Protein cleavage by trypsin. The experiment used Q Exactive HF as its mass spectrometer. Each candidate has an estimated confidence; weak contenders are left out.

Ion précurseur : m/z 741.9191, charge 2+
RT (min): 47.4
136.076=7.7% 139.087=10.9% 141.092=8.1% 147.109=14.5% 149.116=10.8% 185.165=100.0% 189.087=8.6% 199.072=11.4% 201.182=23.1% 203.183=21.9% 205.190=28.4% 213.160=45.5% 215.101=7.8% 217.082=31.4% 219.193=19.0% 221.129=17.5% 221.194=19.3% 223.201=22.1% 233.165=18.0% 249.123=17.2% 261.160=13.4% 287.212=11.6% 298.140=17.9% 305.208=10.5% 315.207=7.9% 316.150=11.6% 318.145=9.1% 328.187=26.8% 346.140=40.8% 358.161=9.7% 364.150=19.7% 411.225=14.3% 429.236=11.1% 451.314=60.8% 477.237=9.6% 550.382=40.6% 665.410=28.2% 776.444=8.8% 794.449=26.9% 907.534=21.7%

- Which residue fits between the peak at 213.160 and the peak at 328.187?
  Between the peaks lies a gap of 115.027, matching aspartate (D), for which the residue mass is 115.027.

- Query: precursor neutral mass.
  Multiplying (m/z − 1.00728) by 2 gives a neutral mass of 1481.824 Da.

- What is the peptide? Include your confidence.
  LVDTFLEDVK[iTRAQ8plex]
Probability: 99%

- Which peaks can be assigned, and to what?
  185.17 a2, 451.31 y1, 213.16 b2, 346.14 int. DTF-H2O, 550.38 y2, 217.08 int. DT, 665.41 y3, 794.45 y4, 328.19 b3, 907.53 y5, 364.15 int. DTF, 233.17 int. FL-CO, 298.14 int. VDT-H2O, 221.13 int. TF-CO, 249.12 int. TF, 411.23 b4-H2O, 261.16 int. FL, 316.15 int. VDT, 199.07 int. DT-H2O, 429.24 b4, 358.16 int. LED, 776.44 y4-H2O, 189.09 int. DT-CO, 215.10 int. VD